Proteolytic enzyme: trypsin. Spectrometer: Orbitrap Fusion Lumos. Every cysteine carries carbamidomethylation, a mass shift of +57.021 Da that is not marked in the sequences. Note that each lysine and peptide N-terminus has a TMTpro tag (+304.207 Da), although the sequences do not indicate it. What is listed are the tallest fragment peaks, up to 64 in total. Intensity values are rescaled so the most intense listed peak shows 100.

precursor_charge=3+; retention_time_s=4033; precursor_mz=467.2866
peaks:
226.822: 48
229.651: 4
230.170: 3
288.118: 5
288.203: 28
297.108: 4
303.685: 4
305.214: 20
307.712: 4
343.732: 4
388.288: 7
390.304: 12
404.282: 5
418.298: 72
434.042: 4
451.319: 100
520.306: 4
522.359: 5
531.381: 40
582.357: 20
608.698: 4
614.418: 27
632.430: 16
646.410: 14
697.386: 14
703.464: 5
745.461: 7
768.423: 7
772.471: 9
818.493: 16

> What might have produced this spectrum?
LITADMK [0.99]

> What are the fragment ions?
451.319 -> y1+; 582.357 -> y2+; 697.386 -> y3+; 768.423 -> y4+; 418.298 -> b1+; 531.381 -> b2+; 632.430 -> b3+; 703.464 -> b4+; 818.493 -> b5+; 614.418 -> b3-H2O+; 390.304 -> a1+; 288.118 -> internal TAD; 305.214 -> tag ion